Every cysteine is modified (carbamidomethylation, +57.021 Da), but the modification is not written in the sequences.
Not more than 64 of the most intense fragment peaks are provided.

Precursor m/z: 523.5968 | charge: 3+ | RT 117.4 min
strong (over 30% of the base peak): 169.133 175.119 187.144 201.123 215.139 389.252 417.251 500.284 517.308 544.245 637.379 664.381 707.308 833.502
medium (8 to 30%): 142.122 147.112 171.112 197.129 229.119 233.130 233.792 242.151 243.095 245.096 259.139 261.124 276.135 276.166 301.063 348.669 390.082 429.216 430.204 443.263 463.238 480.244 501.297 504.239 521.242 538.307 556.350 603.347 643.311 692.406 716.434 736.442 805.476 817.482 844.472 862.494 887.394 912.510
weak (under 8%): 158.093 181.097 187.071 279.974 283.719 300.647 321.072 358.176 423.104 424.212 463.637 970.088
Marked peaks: y1-NH3 = 158.09, y1 = 175.12, AD internal = 187.07, a2 = 233.13, QL internal = 242.15, PM[Oxidation] internal = 245.10, y2-NH3 = 259.14, b2 = 261.12, FQ internal = 276.14, y2 = 276.17, y3 = 389.25, PM[Oxidation]LA internal = 429.22, y8-H2O 2+ = 480.24, y4-NH3 = 500.28, y4 = 517.31, b4 = 521.24, PM[Oxidation]LAD internal = 544.25, b6-CH4SO = 643.31, y5 = 664.38, b6 = 707.31, y7-H2O = 844.47, y7 = 862.49, b8-H2O = 887.39
Ranked matches:
  YPM[Oxidation]LADPTFQLTR (confidence 99%)
Modified residues: oxidation on M3
Formula: C71H109N17O21S
Theoretical neutral mass: 1567.7705 Da
Intensity explained: 48%
Bond coverage: 8 of 12
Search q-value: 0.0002
Measured neutral mass: 1567.769 Da
Order not shown by the fragments: Y1-P2, M3-L4, A5-D6, P7-T8
Another precursor seems to contribute: ITPVVFIMK (2+, m/z 524.32): y1 = 147.11, b2 = 215.14, y4 = 538.31, y5 = 637.38, y6 = 736.44, y7 = 833.50

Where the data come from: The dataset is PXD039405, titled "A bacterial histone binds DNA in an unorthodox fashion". Conditions of this sample: organism: Bdellovibrio bacteriovorus; material: cells; extract: whole cell extract; method: Q Exactive, HCD, 120 min gradient. Enzymatic digestion was performed using trypsin. Peptides were fragmented with HCD.